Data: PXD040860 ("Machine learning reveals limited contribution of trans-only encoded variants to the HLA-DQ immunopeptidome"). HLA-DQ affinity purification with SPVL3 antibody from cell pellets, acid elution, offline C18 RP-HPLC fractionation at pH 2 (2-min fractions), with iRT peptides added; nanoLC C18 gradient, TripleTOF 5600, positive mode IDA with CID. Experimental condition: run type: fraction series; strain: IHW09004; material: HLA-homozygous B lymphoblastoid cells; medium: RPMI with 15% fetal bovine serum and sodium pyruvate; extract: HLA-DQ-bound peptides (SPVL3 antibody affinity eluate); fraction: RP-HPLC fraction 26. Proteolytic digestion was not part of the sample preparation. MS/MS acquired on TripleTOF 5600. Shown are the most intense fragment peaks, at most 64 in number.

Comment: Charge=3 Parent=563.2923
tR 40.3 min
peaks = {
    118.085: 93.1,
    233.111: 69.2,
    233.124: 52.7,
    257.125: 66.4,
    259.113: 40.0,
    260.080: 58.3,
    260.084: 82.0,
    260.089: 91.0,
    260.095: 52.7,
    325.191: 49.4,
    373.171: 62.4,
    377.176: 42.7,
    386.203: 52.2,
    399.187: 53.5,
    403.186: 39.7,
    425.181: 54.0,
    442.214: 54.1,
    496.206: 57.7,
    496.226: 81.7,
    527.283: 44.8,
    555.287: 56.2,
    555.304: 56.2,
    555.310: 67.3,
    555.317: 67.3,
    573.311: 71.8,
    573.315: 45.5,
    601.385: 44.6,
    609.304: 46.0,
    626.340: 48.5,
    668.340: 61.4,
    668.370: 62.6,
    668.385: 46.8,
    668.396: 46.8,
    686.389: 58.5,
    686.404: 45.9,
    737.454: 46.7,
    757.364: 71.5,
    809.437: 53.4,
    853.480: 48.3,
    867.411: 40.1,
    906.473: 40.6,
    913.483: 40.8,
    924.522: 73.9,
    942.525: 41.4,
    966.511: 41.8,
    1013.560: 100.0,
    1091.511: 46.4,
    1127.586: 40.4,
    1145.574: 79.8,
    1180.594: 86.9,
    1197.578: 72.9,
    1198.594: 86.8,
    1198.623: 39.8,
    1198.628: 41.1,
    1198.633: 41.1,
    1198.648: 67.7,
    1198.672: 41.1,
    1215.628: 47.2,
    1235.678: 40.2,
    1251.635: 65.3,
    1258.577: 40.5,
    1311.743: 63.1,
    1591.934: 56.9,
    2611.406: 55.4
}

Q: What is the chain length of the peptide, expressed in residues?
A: It has 17 residues.

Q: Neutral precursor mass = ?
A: The m/z less the proton mass (1.00728), all multiplied by 3, is 1686.855 Da.

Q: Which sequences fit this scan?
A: LATWTIQGAANALSGDV
Est. probability: 0.99

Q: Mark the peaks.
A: b10 at 1013.560; y1 at 118.085; int(SGD) at 260.089; b12-H2O at 1180.594; y13-H2O at 1198.594; b9-H2O at 924.522; b5 at 573.311; y2 at 233.111; int(QGA) at 257.125; b13 at 1311.743; b6-H2O at 668.370; int(LSGD) at 373.171; b6 at 686.389; b5-H2O at 555.287; int(NALS) at 386.203; b8-H2O at 853.480; y4 at 377.176; b9 at 942.525; b11 at 1127.586; b12 at 1198.623

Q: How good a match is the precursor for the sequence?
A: The m/z calculates to 563.2932, so the error is -1.6 ppm.

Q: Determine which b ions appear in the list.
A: b5, b6, b9, b10, b11, b12 and b13.